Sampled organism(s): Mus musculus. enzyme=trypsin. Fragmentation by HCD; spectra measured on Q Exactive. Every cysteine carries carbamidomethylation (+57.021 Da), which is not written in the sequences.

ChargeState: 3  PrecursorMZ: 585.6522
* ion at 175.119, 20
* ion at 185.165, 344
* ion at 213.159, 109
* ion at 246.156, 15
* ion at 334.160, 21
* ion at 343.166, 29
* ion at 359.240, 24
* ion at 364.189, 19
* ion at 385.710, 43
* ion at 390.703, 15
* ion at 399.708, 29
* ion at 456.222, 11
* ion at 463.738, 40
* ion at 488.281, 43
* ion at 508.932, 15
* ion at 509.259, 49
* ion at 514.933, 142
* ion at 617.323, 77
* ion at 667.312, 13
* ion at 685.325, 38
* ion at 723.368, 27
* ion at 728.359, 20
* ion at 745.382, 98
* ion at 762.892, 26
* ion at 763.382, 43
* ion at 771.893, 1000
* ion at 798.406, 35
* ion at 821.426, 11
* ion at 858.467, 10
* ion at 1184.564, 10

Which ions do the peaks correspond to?
* 175.119 = y1 +R
* 246.156 = y2 +A
* 359.240 = y3 +L
* 488.281 = y4 +E
* 617.323 = y5 +E
* 745.382 = y6 +Q
* 858.467 = y7 +L
* 723.368 = y12^2+
* 771.893 = y13^2+ +P
* 514.933 = y13^3+
* 821.426 = y14^2+ +V
* 213.159 = b2 +LV
* 728.359 = y6-NH3
* 364.189 = y6-H2O^2+
* 762.892 = y13-H2O^2+
* 763.382 = y13-NH3^2+
* 185.165 = a2
* 456.222 = internal-PSRD
* 685.325 = internal-PSRDQT

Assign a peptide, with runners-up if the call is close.
LVPSRDQTLQEELAR, firm